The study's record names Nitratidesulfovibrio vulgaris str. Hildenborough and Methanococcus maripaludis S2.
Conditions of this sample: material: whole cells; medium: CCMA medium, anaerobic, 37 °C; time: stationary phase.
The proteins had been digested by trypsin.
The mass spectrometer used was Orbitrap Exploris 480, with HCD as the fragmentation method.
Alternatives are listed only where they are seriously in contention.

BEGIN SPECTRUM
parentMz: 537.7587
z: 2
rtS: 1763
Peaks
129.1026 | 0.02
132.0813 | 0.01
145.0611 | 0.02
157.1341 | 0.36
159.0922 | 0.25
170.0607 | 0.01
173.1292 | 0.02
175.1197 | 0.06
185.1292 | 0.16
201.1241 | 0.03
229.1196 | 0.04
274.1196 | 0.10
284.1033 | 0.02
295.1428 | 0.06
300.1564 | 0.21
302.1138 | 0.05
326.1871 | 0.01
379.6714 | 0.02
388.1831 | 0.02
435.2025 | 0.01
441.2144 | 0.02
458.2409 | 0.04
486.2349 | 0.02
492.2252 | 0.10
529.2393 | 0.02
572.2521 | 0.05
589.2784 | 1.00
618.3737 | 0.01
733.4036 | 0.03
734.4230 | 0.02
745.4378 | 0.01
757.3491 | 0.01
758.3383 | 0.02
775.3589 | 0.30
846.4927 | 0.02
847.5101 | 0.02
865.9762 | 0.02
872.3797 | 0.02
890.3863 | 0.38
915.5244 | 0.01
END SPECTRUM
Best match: ALDWPGMER [99%]
Molecular formula: C47H71N13O14S | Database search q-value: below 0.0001
Peak assignments:
157.13: a2
159.09: imm W
175.12: y1
185.13: b2
201.12: internal-LD-28
229.12: internal-LD
274.12: internal-DW-28
295.14: y5(2+)
300.16: b3
302.11: internal-DW
379.67: y6-17(2+)
388.18: y6(2+)
435.20: y3
458.24: a4
486.23: b4
492.23: y4
529.24: prec-17(2+)
572.25: y5-17
589.28: y5
757.35: y6-18
758.34: y6-17
775.36: y6
872.38: y7-18
890.39: y7